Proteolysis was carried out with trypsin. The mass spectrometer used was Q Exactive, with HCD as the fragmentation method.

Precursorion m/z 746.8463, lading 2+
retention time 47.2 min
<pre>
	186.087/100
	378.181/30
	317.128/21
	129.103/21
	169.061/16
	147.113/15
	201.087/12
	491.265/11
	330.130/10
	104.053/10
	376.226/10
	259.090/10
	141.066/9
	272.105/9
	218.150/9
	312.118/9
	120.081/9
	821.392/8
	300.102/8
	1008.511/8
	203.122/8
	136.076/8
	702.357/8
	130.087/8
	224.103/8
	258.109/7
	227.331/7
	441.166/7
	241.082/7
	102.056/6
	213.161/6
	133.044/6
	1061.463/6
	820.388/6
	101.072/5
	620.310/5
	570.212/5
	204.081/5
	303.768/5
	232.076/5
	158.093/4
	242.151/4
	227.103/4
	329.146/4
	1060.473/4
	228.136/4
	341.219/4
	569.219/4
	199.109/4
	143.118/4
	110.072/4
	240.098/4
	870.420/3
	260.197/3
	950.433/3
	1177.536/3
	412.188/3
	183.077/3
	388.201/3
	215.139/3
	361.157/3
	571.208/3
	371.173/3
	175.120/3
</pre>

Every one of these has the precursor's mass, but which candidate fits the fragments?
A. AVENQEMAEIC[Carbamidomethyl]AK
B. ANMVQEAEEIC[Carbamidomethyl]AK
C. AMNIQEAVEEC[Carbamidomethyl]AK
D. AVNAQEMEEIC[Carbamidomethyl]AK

Option B. Counting the matched b and y ions gives 5 for A, 8 for B, 4 for C and 5 for D.

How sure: 0.90
Marked peaks: immonium Q at 101.072; immonium E at 102.056; immonium M at 104.053; y1-H2O+ at 129.103; y1-NH3+ at 130.087; immonium C(cam) at 133.044; y1+ at 147.113; a2+ at 158.093; b2-NH3+ at 169.061; int. EA-H2O at 183.077; b2+ at 186.087; int. EA at 201.087; int. C[Carbamidomethyl]A-CO at 204.081; y2+ at 218.150; int. VQ at 228.136; int. C[Carbamidomethyl]A at 232.076; int. QE-H2O at 240.098; int. QE at 258.109; b3-NH3+ at 300.102; int. EAE-H2O at 312.118; b3+ at 317.128; int. QEA at 329.146; int. EAE at 330.130; y3-NH3+ at 361.157; y3+ at 378.181; y4+ at 491.265; y5+ at 620.310; y7+ at 820.388